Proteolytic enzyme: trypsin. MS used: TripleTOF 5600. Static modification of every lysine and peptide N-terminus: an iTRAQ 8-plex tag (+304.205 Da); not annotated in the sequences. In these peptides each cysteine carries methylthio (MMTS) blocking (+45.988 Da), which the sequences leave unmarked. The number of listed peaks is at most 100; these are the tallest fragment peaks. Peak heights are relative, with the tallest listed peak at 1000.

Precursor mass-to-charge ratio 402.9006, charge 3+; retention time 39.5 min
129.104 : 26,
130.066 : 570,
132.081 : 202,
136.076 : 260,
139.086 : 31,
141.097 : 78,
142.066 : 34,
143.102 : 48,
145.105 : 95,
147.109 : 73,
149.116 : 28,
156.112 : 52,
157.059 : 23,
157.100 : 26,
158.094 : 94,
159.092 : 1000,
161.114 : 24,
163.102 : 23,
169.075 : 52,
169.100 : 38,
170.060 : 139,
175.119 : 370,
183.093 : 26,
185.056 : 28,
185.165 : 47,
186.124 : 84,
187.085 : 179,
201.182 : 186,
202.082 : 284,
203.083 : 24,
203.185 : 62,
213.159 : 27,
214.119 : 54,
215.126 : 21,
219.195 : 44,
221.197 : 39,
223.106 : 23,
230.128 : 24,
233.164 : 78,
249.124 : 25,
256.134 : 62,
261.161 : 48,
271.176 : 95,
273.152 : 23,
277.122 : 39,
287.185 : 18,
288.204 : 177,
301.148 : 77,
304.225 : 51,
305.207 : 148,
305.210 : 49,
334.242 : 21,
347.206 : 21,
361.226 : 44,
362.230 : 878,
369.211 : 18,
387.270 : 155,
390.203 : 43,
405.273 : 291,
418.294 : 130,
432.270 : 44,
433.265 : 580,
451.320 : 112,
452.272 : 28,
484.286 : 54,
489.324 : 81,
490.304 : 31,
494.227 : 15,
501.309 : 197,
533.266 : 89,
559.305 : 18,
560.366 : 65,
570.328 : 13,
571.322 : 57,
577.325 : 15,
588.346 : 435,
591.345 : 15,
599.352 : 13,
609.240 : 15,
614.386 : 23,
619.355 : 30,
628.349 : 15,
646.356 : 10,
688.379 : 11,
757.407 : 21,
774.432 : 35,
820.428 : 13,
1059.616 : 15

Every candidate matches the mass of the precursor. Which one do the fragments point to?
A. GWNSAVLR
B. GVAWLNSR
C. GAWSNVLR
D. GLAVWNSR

Option C. Matched b and y fragment ions: 5 for A, 2 for B, 10 for C and 2 for D.

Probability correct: 0.99
Annotation:
ion	m/z
y1-NH3	158.09
imm(W)	159.09
y1	175.12
int(VL-CO)	185.17
int(NV-CO)	186.12
int(SN)	202.08
int(SN) isotope	203.08
int(VL)	213.16
int(NV)	214.12
y2-NH3	271.18
y2	288.20
int(SNV)	301.15
a1	334.24
b1	362.23
y3	387.27
a2	405.27
b2	433.27
y4-NH3	484.29
y4	501.31
y5-H2O	570.33
y5-NH3	571.32
y5	588.35
a3	591.35
b3	619.36
b4-H2O	688.38
y6-NH3	757.41
y6	774.43
b5	820.43